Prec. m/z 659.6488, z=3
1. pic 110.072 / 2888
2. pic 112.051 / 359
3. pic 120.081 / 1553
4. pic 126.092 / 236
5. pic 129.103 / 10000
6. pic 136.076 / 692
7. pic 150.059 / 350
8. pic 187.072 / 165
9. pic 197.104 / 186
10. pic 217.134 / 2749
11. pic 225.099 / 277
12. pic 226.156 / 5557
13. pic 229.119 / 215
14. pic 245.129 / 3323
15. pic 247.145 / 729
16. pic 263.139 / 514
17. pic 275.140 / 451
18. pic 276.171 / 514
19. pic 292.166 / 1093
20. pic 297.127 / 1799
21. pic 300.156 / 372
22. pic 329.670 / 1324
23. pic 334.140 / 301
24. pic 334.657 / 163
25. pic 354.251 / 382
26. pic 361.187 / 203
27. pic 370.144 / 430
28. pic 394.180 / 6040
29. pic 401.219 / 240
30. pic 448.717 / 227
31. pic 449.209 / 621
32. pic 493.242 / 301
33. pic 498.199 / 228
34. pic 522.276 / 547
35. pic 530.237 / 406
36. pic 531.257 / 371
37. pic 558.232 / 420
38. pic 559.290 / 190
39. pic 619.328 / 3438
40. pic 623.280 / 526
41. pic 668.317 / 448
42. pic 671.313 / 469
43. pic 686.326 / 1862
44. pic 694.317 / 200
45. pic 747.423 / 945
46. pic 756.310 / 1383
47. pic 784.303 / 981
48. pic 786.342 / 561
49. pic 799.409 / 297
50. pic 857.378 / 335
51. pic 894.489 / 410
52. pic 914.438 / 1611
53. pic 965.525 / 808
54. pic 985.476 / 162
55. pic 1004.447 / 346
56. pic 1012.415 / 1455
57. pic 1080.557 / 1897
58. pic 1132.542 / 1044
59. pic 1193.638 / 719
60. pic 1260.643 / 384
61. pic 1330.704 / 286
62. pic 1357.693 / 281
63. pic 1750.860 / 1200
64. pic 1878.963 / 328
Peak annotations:
y1 +M: 150.06
y2 +F: 297.13
y3 +P: 394.18
y4 +K: 522.28
y5 +P: 619.33
y6 +K: 747.42
y7 +F: 894.49
y8 +A: 965.53
y9 +D: 1080.56
y10 +L: 1193.64
y11 +H: 1330.70
b2 +KY: 292.17
b6: 784.30
b8 +LD: 1012.42
b15++: 914.44
y15-H3PO4: 1750.86
b2-NH3: 275.14
b3-H3PO4: 361.19
b6-H3PO4: 686.33
b7-H3PO4: 799.41
b8-NH3++: 498.20
b9-H3PO4: 985.48
b9-H3PO4++: 493.24
b10-H3PO4: 1132.54
b11-H3PO4: 1260.64
b12-H3PO4: 1357.69
a6: 756.31
int(DA): 187.07
int(SH-CO): 197.10
int(PF-CO): 217.13
int(SH): 225.10
int(KP): 226.16
int(LD): 229.12
int(PF): 245.13
int(FK): 276.17
int(LDA): 300.16
int(DAF): 334.14
int(KPK): 354.25
immonium H: 110.07
immonium F: 120.08
immonium Y: 136.08
Match: KYS[Phospho]TSHLDAFKPKPFM 70%; KYSTS[Phospho]HLDAFKPKPFM 15%; KYST[Phospho]SHLDAFKPKPFM 15%
The fragments leave the site open.
Protein match: Uncharacterized protein (A0A913XAP5) | Organism: Exaiptasia diaphana

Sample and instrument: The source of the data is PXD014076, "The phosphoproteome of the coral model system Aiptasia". Sampled organism(s): Exaiptasia diaphana. Experimental condition: material: whole anemones; extract: TiO2 phosphopeptide enrichment after high pH fractionation. Proteolysis: trypsin. Multiply charged fragments may be listed at their singly charged m/z, since the data were charge-deconvoluted.